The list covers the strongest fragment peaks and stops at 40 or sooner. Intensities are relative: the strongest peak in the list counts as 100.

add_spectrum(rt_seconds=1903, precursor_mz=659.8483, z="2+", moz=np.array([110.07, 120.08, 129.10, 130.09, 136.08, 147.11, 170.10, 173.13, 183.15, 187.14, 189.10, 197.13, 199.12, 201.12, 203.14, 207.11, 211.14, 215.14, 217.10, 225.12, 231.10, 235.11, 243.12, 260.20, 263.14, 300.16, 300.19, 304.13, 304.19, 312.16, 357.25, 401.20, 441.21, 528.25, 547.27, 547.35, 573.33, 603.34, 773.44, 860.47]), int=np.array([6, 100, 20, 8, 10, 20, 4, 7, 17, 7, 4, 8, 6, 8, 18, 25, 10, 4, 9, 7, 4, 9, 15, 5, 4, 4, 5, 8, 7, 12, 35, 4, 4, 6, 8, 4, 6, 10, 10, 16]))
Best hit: [Gln->pyro-Glu]-QLSFSLSSEPIK
Confidence in the match: near certain, 99%
Molecular formula: C60H95N13O20; Monoisotopic mass: 1317.6816 Da; Precursor mass error: +0.3 ppm; Intensity explained: 72%; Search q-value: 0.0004; Protein match: Alpha-2-macroglobulin (A2M, F6QAD8); Position in protein: 189-200; Neutral mass: 1317.682 Da; Order not fixed by the main ion series: Q1-L2, L6-S7, S8-E9
Fragment annotation: 120.08 = imm. F | 129.10 = y1-H2O+ | 130.09 = y1-NH3+ | 147.11 = y1+ | 173.13 = internal-LS-CO | 183.15 = internal-PI-CO | 197.13 = a2+ | 201.12 = internal-LS | 207.11 = b2-H2O+ | 211.14 = internal-PI | 217.10 = internal-SF-H2O | 225.12 = b2+ | 235.11 = internal-SF | 260.20 = y2+ | 312.16 = b3+ | 357.25 = y3+ | 441.21 = b4-H2O+ | 528.25 = b5-H2O+ | 573.33 = y5+ | 773.44 = y7+ | 860.47 = y8+

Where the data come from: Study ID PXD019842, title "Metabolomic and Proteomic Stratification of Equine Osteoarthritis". The origin of the sample is Equus caballus. The sample: material: synovial fluid; extract: ProteoMiner depleted. The proteins were cleaved with trypsin. Tandem mass spectra were obtained on Q Exactive.